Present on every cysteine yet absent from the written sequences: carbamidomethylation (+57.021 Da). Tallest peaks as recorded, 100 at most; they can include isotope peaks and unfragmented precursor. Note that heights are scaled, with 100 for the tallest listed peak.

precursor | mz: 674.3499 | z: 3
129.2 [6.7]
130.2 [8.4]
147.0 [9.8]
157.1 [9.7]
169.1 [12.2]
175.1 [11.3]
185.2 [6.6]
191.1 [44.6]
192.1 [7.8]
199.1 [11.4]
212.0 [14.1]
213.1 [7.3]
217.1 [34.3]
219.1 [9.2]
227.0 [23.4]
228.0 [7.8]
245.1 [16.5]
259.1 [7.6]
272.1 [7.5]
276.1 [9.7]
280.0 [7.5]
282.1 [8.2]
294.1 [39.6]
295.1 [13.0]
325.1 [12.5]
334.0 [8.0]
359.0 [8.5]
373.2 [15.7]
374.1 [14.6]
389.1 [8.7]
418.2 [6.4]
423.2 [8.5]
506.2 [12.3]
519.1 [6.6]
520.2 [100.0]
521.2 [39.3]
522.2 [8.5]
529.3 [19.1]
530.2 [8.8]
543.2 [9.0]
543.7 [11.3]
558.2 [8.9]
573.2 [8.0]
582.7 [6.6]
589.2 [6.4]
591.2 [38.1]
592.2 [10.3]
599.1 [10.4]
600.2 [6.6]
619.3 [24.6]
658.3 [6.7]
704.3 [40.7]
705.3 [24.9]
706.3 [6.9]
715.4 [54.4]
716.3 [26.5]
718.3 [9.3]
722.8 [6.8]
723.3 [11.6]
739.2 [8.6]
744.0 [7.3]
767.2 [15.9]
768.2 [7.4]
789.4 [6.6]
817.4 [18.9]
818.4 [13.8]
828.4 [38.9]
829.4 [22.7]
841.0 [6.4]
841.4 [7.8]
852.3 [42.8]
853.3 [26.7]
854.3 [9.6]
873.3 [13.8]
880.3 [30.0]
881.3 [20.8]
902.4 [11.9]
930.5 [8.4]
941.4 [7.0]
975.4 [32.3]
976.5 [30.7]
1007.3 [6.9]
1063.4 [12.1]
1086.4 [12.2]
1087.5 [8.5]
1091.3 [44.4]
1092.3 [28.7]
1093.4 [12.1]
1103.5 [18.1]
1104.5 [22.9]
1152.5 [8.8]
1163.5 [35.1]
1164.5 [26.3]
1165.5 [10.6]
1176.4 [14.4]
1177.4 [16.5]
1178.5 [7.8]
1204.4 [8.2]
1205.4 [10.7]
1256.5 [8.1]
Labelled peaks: {"147.0": "y1", "191.1": "a2", "212.0": "y3++", "219.1": "b2", "276.1": "y2-H2O", "294.1": "y2", "334.0": "b3", "423.2": "y3", "520.2": "y4", "521.2": "y4 13C", "573.2": "y5-H2O", "591.2": "y5", "592.2": "y5 13C", "599.1": "b5", "704.3": "y6", "739.2": "a7", "767.2": "b7", "768.2": "b7 13C", "817.4": "y7", "852.3": "a8", "880.3": "b8", "881.3": "b8 13C", "902.4": "y16++", "930.5": "y8", "975.4": "y17++", "1091.3": "b10", "1092.3": "b10 13C", "1204.4": "b11"}
Sequence: AFDENPALPNLLLAPEFK, carrying a sodium ion in place of a proton (+21.982 Da) at an undetermined site - 0.90
Species: Trichodesmium erythraeum

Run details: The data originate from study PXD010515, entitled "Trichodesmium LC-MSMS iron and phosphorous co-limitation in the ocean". The material is from Trichodesmium erythraeum IMS101. The peptides result from digestion with trypsin. The experiment used Orbitrap Fusion as its mass spectrometer. Fragments were measured at unit resolution, so match them within 0.5 m/z.